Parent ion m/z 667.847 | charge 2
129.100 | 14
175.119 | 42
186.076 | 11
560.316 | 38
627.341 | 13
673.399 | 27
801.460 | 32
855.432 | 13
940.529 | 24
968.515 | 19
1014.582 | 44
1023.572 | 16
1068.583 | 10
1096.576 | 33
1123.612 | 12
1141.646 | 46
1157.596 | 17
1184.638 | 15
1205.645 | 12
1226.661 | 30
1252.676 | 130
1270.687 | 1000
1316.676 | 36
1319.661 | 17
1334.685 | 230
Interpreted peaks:
* 175.119 = y1
* 560.316 = y5
* 673.399 = y6
* 801.460 = y7
* 1205.645 = y10
* 940.529 = y8-NH3
* 1141.646 = y10-CH4SO
* 855.432 = b8-CH4SO
* 968.515 = b9-CH4SO
* 1096.576 = b10-CH4SO
* 1334.685 = precursor
Best hit: ETM(ox)RQLGSLQR
Posterior probability: 90%
Elemental formula: C53H95N19O19S | Theoretical neutral mass: 1333.6772 Da | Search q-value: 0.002 | Source protein: Ameloblastin (AMBN, Q9NP70) | Taxon: Homo sapiens | Neutral mass: 1333.679 Da

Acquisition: Biological source: Homo sapiens. Experimental condition: material: tooth enamel (archaeological remains). Protease: none. Measured on Q Exactive.